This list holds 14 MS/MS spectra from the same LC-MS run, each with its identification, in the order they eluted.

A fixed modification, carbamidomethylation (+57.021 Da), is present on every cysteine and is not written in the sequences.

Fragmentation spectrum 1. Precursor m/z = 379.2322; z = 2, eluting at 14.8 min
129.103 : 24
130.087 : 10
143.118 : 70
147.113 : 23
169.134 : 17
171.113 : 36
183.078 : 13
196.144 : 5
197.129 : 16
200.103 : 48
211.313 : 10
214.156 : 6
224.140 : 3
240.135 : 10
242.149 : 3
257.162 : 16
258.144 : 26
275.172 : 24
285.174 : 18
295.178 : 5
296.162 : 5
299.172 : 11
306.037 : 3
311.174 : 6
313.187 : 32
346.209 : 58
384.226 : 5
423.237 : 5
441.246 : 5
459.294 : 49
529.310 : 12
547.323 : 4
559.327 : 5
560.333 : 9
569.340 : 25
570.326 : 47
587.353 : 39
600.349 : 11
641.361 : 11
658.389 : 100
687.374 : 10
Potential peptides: {"VAQIAQK": 0.99}
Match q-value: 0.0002; From protein: SUF system FeS cluster assembly SufBD core domain-containing protein (BruAb1_0942, Q57DH8); Observed mass: 756.450 Da; Residues the ladder does not order: none
Marked peaks:
y1-H2O 129.103
y1-NH3 130.087
a2 143.118
y1 147.113
b2 171.113
AQ internal 200.103
QI-CO internal 214.156
QI internal 242.149
y2-H2O 257.162
y2-NH3 258.144
y2 275.172
b3 299.172
AQI internal 313.187
y3 346.209
AQIA internal 384.226
QIAQ internal 441.246
y4 459.294
y5-NH3 570.326
y5 587.353
y6-NH3 641.361
y6 658.389

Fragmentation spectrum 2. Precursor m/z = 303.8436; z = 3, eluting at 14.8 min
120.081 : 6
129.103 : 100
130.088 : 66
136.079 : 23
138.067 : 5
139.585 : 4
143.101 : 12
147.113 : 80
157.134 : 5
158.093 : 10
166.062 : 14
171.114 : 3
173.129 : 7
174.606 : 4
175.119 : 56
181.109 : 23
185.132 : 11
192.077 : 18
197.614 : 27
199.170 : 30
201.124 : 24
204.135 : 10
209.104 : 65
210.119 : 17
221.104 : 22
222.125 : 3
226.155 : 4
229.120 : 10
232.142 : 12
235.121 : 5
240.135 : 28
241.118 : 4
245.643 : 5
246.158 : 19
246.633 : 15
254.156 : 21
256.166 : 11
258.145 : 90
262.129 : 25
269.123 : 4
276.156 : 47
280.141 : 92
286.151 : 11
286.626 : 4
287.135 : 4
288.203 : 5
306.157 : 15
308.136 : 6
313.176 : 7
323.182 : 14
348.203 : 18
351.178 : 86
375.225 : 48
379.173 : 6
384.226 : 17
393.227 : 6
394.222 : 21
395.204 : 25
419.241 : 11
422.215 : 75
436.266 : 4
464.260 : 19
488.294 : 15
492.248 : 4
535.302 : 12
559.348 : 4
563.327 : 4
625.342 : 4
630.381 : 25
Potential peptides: {"AAHAALVEK": 0.99}
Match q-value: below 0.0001; From protein: DNA polymerase III subunit epsilon (dnaQ, Q57AI7); Observed mass: 908.509 Da; Residues the ladder does not order: none
Marked peaks:
y1-H2O 129.103
y1-NH3 130.088
y1 147.113
AH-CO internal 181.109
VE-CO internal 201.124
AH internal 209.104
VE internal 229.120
AAL internal 256.166
y2-H2O 258.145
b3-H2O 262.129
y2 276.156
b3 280.141
a4 323.182
b4 351.178
y3 375.225
y7^2+ 384.226
HAAL internal 393.227
a5 394.222
b5 422.215
b6 535.302
y5 559.348
y6 630.381

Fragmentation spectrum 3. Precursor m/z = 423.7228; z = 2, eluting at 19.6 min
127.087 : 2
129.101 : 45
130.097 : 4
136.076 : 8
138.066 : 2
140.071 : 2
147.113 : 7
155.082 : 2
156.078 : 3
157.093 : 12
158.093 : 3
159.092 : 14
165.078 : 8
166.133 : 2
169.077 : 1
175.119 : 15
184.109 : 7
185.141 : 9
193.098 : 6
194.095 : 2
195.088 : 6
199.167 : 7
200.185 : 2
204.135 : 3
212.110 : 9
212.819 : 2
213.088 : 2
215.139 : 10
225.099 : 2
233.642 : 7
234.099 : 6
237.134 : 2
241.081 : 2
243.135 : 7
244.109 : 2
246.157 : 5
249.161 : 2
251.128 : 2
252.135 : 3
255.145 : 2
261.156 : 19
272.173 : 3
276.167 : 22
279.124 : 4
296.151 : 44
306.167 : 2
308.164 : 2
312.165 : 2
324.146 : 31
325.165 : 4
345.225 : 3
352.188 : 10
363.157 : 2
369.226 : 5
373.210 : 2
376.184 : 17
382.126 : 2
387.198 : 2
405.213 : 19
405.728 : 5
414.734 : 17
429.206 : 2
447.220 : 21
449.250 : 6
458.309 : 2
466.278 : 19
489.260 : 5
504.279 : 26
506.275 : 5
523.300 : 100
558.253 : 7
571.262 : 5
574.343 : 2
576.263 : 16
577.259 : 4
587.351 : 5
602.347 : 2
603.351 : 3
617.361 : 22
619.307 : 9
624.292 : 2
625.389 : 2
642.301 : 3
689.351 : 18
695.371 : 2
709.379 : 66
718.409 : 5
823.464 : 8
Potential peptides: {"HWGPPPR": 0.99}
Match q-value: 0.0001; From protein: Lectin-like protein BA14k (BruAb1_0183, Q57FJ0); Observed mass: 845.431 Da; Residues the ladder does not order: none
Marked peaks:
y1-NH3 158.093
imm(W) 159.092
y1 175.119
y4^2+ 233.642
GPP internal 252.135
y2-NH3 255.145
y2 272.173
a2 296.151
b2 324.146
b3-H2O 363.157
y3 369.226
y4-NH3 449.250
y4 466.278
y5-NH3 506.275
y5 523.300
y6 709.379

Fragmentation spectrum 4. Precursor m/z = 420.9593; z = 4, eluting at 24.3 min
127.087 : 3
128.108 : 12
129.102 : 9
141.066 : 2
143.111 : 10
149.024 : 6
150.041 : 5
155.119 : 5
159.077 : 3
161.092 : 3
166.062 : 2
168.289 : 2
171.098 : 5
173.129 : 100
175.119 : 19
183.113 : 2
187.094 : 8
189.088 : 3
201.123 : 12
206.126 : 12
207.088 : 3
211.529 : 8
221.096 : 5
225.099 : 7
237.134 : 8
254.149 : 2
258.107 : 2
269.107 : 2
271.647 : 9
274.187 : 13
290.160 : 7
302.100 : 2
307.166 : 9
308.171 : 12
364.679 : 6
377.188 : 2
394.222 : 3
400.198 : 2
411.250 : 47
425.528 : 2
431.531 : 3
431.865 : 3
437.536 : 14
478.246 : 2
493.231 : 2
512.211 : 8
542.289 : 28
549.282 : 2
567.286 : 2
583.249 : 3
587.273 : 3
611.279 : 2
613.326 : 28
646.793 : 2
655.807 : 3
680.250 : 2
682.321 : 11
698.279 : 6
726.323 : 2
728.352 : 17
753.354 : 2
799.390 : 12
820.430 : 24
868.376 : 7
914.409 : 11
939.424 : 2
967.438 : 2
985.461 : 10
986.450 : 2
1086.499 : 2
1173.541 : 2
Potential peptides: {"TVAVHSTADADAMHVR": 0.99}
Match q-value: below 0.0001; From protein: Biotin carboxylase (accC, Q57DK3); Observed mass: 1679.808 Da; Residues the ladder does not order: T1-V2, A3-V4
Marked peaks:
ST-CO internal 161.092
a2 173.129
y1 175.119
b2-H2O 183.113
ST internal 189.088
b2 201.123
y3^2+ 206.126
HS-H2O internal 207.088
HS internal 225.099
VH internal 237.134
b3-H2O 254.149
ADA internal 258.107
MH internal 269.107
y4^2+ 271.647
y2 274.187
DAD internal 302.100
y5^2+ 307.166
AVH internal 308.171
y6^2+ 364.679
y3-NH3 394.222
y7^2+ 400.198
y3 411.250
y12^3+ 437.536
y9^2+ 493.231
y4 542.289
y11^2+ 587.273
y5 613.326
y12-H2O^2+ 646.793
y12^2+ 655.807
y6 728.352
y7 799.390
y8 914.409
y9-H2O 967.438
y9 985.461
y10 1086.499
y11 1173.541

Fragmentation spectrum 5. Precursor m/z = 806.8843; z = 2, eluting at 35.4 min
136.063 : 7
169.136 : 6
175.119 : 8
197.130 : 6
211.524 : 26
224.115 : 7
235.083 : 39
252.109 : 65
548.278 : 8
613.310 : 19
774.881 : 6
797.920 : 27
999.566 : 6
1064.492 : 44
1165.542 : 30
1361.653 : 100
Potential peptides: {"NHPVTPMTDSNIMR": 0.90}
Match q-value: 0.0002; From protein: 3-oxo-tetronate kinase (BruAb2_0144, Q579U4); Observed mass: 1611.754 Da; Residues the ladder does not order: N1-H2, P3-V4, P6-M13
Marked peaks:
PV-CO internal 169.136
y1 175.119
PV internal 197.130
a2 224.115
b2-NH3 235.083
b2 252.109
y9 1064.492
y10 1165.542
y12 1361.653

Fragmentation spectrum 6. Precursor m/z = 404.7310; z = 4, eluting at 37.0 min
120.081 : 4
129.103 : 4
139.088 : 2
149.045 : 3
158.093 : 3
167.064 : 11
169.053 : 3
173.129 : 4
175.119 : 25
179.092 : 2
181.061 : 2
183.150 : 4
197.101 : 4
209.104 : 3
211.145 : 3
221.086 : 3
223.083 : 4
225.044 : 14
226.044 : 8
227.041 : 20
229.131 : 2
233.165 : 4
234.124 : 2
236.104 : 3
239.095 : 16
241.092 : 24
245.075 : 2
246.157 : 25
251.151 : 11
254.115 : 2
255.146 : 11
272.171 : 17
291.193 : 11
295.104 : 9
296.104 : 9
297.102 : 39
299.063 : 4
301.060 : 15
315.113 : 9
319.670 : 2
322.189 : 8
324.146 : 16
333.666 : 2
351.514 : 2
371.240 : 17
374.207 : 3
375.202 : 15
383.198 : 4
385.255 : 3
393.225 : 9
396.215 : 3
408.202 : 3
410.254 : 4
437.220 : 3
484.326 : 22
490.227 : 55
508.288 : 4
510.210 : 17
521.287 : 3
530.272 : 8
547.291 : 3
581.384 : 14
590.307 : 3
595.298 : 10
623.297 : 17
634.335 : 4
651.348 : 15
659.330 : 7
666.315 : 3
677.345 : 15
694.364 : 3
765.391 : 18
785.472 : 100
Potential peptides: {"KNGHEVVPSSPLVPR": 0.90}
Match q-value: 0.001; From protein: Alanine--tRNA ligase (alaS, Q57CU0); Observed mass: 1614.895 Da; Residues the ladder does not order: K1-H4, E5-S10
Marked peaks:
y1-NH3 158.093
y1 175.119
y2-NH3 255.146
y2 272.171
y5^2+ 291.193
y3 371.240
b4 437.220
y4 484.326
y5 581.384
Likely also present: WHADIVDEAR (3+, m/z 404.53): y2 246.157, b2 324.146, y3 375.202, y4 490.227, b4 510.210, b5 623.297

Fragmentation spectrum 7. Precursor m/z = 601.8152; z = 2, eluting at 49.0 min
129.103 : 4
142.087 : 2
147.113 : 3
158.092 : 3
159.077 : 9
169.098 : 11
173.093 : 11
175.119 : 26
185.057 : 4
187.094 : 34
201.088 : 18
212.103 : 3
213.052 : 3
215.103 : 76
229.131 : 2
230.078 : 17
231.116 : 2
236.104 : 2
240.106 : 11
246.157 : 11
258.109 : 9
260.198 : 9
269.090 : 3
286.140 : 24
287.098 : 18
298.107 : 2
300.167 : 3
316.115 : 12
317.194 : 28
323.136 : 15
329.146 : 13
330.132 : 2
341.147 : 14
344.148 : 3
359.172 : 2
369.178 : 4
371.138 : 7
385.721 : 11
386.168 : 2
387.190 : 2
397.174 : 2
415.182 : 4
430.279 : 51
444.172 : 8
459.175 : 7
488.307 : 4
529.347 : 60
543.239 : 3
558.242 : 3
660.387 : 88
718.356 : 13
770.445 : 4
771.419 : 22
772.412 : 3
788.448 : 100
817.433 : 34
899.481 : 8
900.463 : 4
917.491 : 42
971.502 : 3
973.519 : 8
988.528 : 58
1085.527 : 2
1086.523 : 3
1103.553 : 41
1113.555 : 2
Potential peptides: {"VDAEQMVLAAR": 0.99}
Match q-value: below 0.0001; From protein: Transcription termination/antitermination protein NusA (nusA, Q57AA2); Observed mass: 1201.616 Da; Residues the ladder does not order: none
Marked peaks:
y1-NH3 158.092
AE-CO internal 173.093
y1 175.119
AE internal 201.088
b2 215.103
y2-NH3 229.131
MV internal 231.116
y2 246.157
EQ internal 258.109
b3 286.140
y3-NH3 300.167
DAE internal 316.115
y3 317.194
AEQ internal 329.146
a4 387.190
b4-H2O 397.174
b4 415.182
y4 430.279
DAEQ internal 444.172
y5 529.347
b5 543.239
y6 660.387
y7-NH3 771.419
y7 788.448
y8-H2O 899.481
y8-NH3 900.463
y8 917.491
y9-NH3 971.502
y9 988.528
y10-NH3 1086.523
y10 1103.553

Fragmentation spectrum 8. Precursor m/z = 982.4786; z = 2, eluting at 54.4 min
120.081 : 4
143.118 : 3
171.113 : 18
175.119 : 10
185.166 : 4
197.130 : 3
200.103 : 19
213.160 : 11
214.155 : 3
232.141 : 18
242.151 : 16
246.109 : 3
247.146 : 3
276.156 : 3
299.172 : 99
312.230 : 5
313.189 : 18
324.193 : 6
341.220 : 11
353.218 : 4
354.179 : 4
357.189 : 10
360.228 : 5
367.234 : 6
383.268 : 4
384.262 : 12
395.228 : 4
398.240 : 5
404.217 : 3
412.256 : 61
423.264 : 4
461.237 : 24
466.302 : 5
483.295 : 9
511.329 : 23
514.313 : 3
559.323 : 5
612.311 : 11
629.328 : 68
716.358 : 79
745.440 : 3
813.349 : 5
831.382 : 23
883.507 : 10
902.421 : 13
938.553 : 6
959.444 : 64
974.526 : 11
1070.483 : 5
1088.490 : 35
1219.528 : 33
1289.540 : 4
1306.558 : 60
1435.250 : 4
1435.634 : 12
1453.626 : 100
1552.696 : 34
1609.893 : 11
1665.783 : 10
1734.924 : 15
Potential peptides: {"VAQLVFSMEGADSPAGQEK": 0.99}
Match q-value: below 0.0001; From protein: Peptidyl-prolyl cis-trans isomerase, hypothetical (BruAb1_0703, Q57E56); Observed mass: 1962.943 Da; Residues the ladder does not order: V1-A2, P14-A15, E18-K19
Marked peaks:
imm(F) 120.081
a2 143.118
b2 171.113
LV-CO internal 185.166
AQ internal 200.103
LV internal 213.160
QL-CO internal 214.155
QL internal 242.151
VF internal 247.146
y2 276.156
b3 299.172
AQL internal 313.189
QLV internal 341.220
PAGQ internal 354.179
LVF internal 360.228
a4 384.262
b4-NH3 395.228
y3 404.217
b4 412.256
y4 461.237
b5 511.329
y6 629.328
y7 716.358
y8 831.382
y9 902.421
y10 959.444
y11-H2O 1070.483
y11 1088.490
y12 1219.528
y13-NH3 1289.540
y13 1306.558
y14-H2O 1435.634
y14 1453.626
y15 1552.696
y16 1665.783

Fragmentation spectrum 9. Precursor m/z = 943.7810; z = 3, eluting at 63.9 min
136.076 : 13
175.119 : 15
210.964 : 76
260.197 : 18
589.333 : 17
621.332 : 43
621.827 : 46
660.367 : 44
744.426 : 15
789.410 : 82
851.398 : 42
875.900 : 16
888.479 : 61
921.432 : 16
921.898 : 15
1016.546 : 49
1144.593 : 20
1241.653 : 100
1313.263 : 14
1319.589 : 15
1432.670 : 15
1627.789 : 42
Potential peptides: {"STGEFSIGGGYTTGGESPGAQVEAAITER": 0.90}
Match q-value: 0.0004; From protein: Outer membrane protein assembly factor BamA (bamA, Q57CY5); Observed mass: 2828.321 Da; Residues the ladder does not order: S1-S17, G19-A20, A25-E28
Marked peaks:
imm(Y) 136.076
y1 175.119
y5 589.333
y12^2+ 621.332
y6 660.367
y7 789.410
y8 888.479
y9 1016.546
y11 1144.593
y12 1241.653

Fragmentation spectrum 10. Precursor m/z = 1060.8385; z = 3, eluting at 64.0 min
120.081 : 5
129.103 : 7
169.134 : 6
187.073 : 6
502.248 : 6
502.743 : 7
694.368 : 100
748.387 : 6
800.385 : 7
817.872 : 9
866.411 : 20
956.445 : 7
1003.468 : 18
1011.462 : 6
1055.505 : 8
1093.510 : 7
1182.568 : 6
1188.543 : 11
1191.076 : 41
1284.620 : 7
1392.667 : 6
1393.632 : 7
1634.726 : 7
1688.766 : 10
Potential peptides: {"GEIDAEGKPVFQGFAGGQGFGGAHGDPFAGFR": 0.90}
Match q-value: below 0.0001; From protein: Chaperone protein DnaJ, hypothetical (BruAb1_0441, Q57EU7); Observed mass: 3179.494 Da; Residues the ladder does not order: G1-E2, I3-K8, P9-A15, G16-Q18, G19-F20, G21-A23, G25-D26, P27-R32
Marked peaks:
imm(F) 120.081
b2 187.073
y9^2+ 502.248
y6 694.368
b8 800.385
y17^2+ 817.872
y8 866.411
y9 1003.468
y24-NH3^2+ 1182.568
y12 1188.543
y24^2+ 1191.076
y14 1392.667
y17 1634.726
y18-NH3 1688.766

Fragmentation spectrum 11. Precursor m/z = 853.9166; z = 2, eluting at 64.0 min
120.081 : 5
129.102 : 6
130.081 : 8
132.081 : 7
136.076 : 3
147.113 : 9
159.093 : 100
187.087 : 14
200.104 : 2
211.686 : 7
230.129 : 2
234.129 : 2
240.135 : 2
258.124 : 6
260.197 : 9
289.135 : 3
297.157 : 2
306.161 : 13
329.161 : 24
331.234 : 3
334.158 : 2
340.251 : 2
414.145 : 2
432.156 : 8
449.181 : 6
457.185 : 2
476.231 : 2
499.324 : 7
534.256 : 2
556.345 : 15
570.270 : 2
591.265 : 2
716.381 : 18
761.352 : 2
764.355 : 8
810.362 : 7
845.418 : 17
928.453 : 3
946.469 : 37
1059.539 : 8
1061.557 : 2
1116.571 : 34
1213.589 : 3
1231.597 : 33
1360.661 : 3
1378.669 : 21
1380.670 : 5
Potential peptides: {"AAWFDGLTECGPAAIK": 0.99}
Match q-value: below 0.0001; From protein: Uncharacterized protein (BruAb1_2084, Q57AF1); Observed mass: 1705.819 Da; Residues the ladder does not order: A1-W3, G6-L7, P12-A13
Marked peaks:
imm(F) 120.081
y1-H2O 129.102
y1 147.113
imm(W) 159.093
AW-CO internal 230.129
PAA internal 240.135
AW internal 258.124
y2 260.197
GPAA internal 297.157
b3 329.161
y3 331.234
WFD internal 449.181
b4 476.231
y5 499.324
y6 556.345
y7 716.381
y8 845.418
y9-H2O 928.453
y9 946.469
y11 1116.571
y12-H2O 1213.589
y12 1231.597
y13-H2O 1360.661
y13 1378.669

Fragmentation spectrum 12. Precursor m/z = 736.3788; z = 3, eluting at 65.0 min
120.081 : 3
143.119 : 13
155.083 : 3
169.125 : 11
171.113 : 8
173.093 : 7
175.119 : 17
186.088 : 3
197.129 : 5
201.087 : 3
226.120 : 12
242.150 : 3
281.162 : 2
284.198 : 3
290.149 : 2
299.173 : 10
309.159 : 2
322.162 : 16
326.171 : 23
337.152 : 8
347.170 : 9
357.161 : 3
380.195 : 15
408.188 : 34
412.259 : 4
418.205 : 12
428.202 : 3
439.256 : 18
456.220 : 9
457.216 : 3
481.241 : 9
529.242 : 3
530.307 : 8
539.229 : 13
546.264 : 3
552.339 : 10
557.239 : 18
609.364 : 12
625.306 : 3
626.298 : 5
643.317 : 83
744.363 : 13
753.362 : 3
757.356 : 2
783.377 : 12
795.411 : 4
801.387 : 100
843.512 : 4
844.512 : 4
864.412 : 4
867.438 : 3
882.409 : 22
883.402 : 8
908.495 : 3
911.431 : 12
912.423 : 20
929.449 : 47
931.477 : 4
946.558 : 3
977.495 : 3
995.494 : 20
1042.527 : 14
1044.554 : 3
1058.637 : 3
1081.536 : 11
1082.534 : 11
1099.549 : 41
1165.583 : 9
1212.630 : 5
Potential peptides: {"EAGPAMPVEILGLQGTPQAGDR": 0.99}
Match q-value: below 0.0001; From protein: Translation initiation factor IF-2 (infB, Q57AA0); Observed mass: 2206.115 Da; Residues the ladder does not order: E1-A2, G3-M6, P7-V8
Marked peaks:
LG-CO internal 143.119
GP internal 155.083
LG internal 171.113
a2 173.093
y1 175.119
QG internal 186.088
PV internal 197.129
b2 201.087
PQ internal 226.120
LQ internal 242.150
ILG internal 284.198
y2 290.149
GLQ internal 299.173
y6^2+ 322.162
PVE internal 326.171
b4-H2O 337.152
y3 347.170
GPAM internal 357.161
b5-H2O 408.188
LGLQ internal 412.259
y4 418.205
PVEI internal 439.256
y9-H2O^2+ 456.220
MPVE internal 457.216
y5-NH3 529.242
b6-H2O 539.229
y5 546.264
PVEIL internal 552.339
b6 557.239
PVEILG internal 609.364
y6-H2O 625.306
y6-NH3 626.298
y6 643.317
y7 744.363
b8 753.362
y8-H2O 783.377
y8 801.387
b9 882.409
y9-H2O 911.431
y9-NH3 912.423
y9 929.449
b10-H2O 977.495
b10 995.494
y10 1042.527
y11-H2O 1081.536
y11-NH3 1082.534
y11 1099.549
b12 1165.583
y12 1212.630

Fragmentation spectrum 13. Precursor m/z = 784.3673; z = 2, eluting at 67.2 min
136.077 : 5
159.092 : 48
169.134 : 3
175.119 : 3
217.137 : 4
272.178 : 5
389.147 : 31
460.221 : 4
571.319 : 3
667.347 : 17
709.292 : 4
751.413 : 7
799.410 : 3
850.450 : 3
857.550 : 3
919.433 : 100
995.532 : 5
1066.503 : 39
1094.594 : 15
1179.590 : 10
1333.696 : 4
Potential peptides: {"SDWLFPICTGSER": 0.90}
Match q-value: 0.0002; From protein: DNA methyltransferase CcrM (ccrM, P0C116); Observed mass: 1566.720 Da; Residues the ladder does not order: S1-W3, P6-I7, C8-E12
Marked peaks:
imm(W) 159.092
y1 175.119
b3 389.147
y8^2+ 460.221
y6 709.292
y8 919.433
y9 1066.503
y10 1179.590

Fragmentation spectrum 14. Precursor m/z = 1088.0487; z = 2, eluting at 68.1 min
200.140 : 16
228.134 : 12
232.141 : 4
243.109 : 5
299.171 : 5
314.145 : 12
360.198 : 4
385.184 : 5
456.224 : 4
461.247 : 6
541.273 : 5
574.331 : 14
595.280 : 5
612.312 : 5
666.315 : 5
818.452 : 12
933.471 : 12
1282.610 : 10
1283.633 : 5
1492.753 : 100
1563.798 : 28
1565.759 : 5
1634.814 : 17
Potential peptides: {"NIANQAAPLSFDDMILTQGR": 0.99}
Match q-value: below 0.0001; From protein: RepA, replication protein RepA (repA, Q576C7); Observed mass: 2174.083 Da; Residues the ladder does not order: N1-I2, N4-Q5, P8-L9, S10-D12, M14-I15, G19-R20
Marked peaks:
a2 200.140
b2 228.134
y2 232.141
NQ internal 243.109
b3 299.171
ANQ internal 314.145
y3 360.198
ANQA internal 385.184
y4 461.247
b5 541.273
y5 574.331
b6-NH3 595.280
b6 612.312
b7-NH3 666.315
y7 818.452
y8 933.471
y11 1282.610
y13 1492.753
y14 1563.798
y15 1634.814

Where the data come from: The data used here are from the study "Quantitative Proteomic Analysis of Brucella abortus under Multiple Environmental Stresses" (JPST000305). Species sampled: Brucella abortus. The protein sample was treated with trypsin for digestion. The instrument in this experiment was Q Exactive.